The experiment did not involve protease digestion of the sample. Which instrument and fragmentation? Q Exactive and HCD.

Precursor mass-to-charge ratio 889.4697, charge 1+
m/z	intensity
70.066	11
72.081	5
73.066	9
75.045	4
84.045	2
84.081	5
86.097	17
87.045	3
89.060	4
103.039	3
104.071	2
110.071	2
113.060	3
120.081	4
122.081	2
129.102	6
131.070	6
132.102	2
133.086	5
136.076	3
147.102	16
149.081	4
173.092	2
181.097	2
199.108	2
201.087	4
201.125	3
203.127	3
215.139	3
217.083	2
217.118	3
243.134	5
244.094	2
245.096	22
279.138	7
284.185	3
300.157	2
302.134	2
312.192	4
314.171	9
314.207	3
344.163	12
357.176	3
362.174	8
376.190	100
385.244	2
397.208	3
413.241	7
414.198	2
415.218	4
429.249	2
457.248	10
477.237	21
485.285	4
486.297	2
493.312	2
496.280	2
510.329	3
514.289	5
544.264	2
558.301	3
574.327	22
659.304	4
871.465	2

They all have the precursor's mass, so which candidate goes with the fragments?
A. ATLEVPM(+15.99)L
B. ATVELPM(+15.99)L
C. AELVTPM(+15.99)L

Answer C: AELVTPM(+15.99)L.

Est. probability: 0.99
Fragment ions: [(70.066, "Imm-P"), (72.081, "Imm-V"), (84.045, "Imm-E-H2O"), (86.097, "Imm-L/I"), (132.102, "y1"), (173.092, "a2"), (181.097, "TP-H2O internal"), (199.108, "TP internal"), (201.087, "b2"), (201.125, "VT internal"), (215.139, "y2-CH4SO"), (243.134, "EL internal"), (245.096, "PM(+15.99) internal"), (279.138, "y2"), (312.192, "y3-CH4SO"), (314.171, "b3"), (314.207, "LVT internal"), (376.190, "y3"), (385.244, "a4"), (413.241, "b4"), (477.237, "y4"), (496.280, "b5-H2O"), (514.289, "b5"), (558.301, "y5-H2O"), (871.465, "p-H2O")]